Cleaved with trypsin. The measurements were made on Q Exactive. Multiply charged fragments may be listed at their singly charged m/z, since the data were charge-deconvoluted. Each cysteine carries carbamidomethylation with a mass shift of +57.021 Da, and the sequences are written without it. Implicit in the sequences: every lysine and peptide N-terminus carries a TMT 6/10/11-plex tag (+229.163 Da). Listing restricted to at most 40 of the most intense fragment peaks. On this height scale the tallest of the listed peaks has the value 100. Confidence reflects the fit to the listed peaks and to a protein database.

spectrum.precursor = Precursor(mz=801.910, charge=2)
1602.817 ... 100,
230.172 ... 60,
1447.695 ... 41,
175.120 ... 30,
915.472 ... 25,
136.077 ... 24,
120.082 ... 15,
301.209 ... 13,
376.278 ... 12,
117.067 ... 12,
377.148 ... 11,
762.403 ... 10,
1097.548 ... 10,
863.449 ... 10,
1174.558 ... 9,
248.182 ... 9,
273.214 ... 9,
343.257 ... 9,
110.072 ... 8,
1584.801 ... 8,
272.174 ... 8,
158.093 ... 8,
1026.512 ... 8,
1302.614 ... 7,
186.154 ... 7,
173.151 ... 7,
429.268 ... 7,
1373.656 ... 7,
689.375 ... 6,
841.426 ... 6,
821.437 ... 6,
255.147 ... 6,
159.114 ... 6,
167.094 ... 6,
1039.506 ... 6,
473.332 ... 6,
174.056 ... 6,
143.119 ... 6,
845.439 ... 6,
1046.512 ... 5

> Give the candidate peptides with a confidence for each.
{"AQGFETYALSMR": "99%"}

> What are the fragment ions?
m/z 1602.817: prec
m/z 230.172: tag ion
m/z 175.120: y1
m/z 136.077: Imm-Y
m/z 120.082: Imm-F
m/z 301.209: b1
m/z 762.403: b5
m/z 1097.548: b8
m/z 863.449: b6
m/z 1174.558: y10
m/z 273.214: a1
m/z 158.093: y1-17
m/z 1026.512: b7
m/z 1302.614: y11
m/z 429.268: b2
m/z 841.426: y7
m/z 845.439: b6-18